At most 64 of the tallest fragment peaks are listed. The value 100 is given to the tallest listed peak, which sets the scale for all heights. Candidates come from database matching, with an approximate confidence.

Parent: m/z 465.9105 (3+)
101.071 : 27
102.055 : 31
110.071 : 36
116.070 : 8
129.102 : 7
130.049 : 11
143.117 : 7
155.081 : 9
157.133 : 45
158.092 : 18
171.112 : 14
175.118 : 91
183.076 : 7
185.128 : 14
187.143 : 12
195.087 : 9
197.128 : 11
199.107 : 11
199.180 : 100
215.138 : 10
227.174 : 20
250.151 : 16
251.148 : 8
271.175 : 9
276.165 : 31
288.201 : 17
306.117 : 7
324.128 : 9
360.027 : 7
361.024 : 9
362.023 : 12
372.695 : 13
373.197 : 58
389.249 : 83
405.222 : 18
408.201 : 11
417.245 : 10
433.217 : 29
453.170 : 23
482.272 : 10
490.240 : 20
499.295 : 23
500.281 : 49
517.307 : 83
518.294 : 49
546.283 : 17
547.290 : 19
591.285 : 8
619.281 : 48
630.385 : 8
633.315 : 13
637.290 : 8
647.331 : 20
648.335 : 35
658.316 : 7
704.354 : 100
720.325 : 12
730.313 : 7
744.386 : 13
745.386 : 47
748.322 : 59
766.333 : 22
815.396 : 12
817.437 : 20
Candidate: EAIHGEEIQTLR
Reliability: confident, 99%
Modified residues: none; Chemical formula: C59H98N18O21; Calculated mass: 1394.7154 Da; Precursor error: -4.1 ppm; Explained intensity: 49%; Bond coverage: 6 of 11; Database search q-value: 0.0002; Protein match: Bifunctional Phosphomannomutase/phosphoglucomutase (manB, A0A0K2GFY5); Location: 114-125; Neutral mass: 1394.710 Da
Annotated peaks:
101.071 : 27 = immonium Q
102.055 : 31 = a_1
110.071 : 36 = immonium H
116.070 : 8 = ?
129.102 : 7 = ?
130.049 : 11 = ?
143.117 : 7 = ?
155.081 : 9 = ?
157.133 : 45 = ?
158.092 : 18 = y_1-17
171.112 : 14 = ?
175.118 : 91 = y_1
183.076 : 7 = b_2-18
185.128 : 14 = ?
187.143 : 12 = int TL-28
195.087 : 9 = int HG
197.128 : 11 = int TL-18
199.107 : 11 = ?
199.180 : 100 = ?
215.138 : 10 = int TL
227.174 : 20 = ?
250.151 : 16 = y_4-18^2
251.148 : 8 = int IH
271.175 : 9 = y_2-17
276.165 : 31 = ?
288.201 : 17 = y_2
306.117 : 7 = int HGE-18
324.128 : 9 = int HGE
360.027 : 7 = ?
361.024 : 9 = ?
362.023 : 12 = ?
372.695 : 13 = ?
373.197 : 58 = ?
389.249 : 83 = y_3
405.222 : 18 = ?
408.201 : 11 = ?
417.245 : 10 = ?
433.217 : 29 = b_4-18
453.170 : 23 = int HGEE
482.272 : 10 = ?
490.240 : 20 = b_5-18
499.295 : 23 = y_4-18
500.281 : 49 = y_4-17
517.307 : 83 = y_4
518.294 : 49 = ?
546.283 : 17 = ?
547.290 : 19 = ?
591.285 : 8 = ?
619.281 : 48 = b_6-18
630.385 : 8 = y_5
633.315 : 13 = ?
637.290 : 8 = b_6
647.331 : 20 = ?
648.335 : 35 = ?
658.316 : 7 = ?
704.354 : 100 = ?
720.325 : 12 = ?
730.313 : 7 = ?
744.386 : 13 = ?
745.386 : 47 = ?
748.322 : 59 = b_7-18
766.333 : 22 = b_7
815.396 : 12 = ?
817.437 : 20 = ?
Another precursor seems to contribute: ALPTELER [z=2] - b_2 185.128, y_3 417.245, y_4 546.283, y_5 647.331, y_6 744.386

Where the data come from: This sample is of Nitrospira moscoviensis origin. Sample conditions: run type: fraction series; strain: M-1; genome: NZ_CP011801.1; material: cells; medium: NOB mineral salts medium with nitrite; setting: membrane bioreactor, steady state; extract: soluble protein fraction, high pH reversed-phase fractionated; fraction: high pH fraction 2. Protease for the digest: trypsin. Spectra from Q Exactive.